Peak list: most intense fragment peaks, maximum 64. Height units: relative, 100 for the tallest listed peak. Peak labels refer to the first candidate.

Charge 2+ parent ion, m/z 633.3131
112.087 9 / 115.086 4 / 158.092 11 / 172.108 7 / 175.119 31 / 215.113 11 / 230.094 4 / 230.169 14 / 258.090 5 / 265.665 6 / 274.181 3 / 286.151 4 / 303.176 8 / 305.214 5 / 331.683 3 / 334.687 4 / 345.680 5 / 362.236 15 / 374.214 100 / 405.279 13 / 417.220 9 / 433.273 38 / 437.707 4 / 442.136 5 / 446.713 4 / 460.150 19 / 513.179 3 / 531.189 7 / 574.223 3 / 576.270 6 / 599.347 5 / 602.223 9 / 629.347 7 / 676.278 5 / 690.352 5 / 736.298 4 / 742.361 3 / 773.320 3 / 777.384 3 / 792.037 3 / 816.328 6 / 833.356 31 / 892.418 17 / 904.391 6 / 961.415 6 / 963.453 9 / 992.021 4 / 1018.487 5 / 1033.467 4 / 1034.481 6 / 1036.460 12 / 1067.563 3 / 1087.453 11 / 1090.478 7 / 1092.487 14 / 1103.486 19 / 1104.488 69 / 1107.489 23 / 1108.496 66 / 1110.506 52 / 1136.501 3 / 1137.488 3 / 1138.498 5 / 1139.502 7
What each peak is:
175.119	y1
303.176	y3
374.214	y4
576.270	y6
736.298	y7
833.356	y8
904.391	y9
362.236	b1
433.273	b2
690.352	b4
777.384	b5
892.418	b6
963.453	b7
1034.481	b8
158.092	y1-NH3
215.113	y2-NH3
286.151	y3-NH3
816.328	y8-NH3
405.279	a2
230.094	int PC[+57.0215]-CO
258.090	int PC[+57.0215]
460.150	int PC[+57.0215]SD
531.189	int PC[+57.0215]SDA
602.223	int PC[+57.0215]SDAA
112.087	immonium R-NH3
305.214	whole tag
ID: [+304.2071]-GAPC[+57.0215]SDAAGR
Match confidence: firm
PTMs: a TMTpro tag on the N-terminus and carbamidomethylation on C4 | Formula: C44[13C]7H85N15[15N]2O18S | Monoisotopic mass: 1264.6155 Da | Cleavages seen: 9 of 9 | Protein's organism: Homo sapiens | Neutral mass: 1264.612 Da

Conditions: The analysed material came from Homo sapiens. Experimental condition: run type: fraction series; material: spinal cord tissue; extract: high-pH reversed-phase peptide fraction; fraction: 43. The protease here was trypsin. Tandem mass spectra were obtained on Orbitrap Astral by means of HCD fragmentation.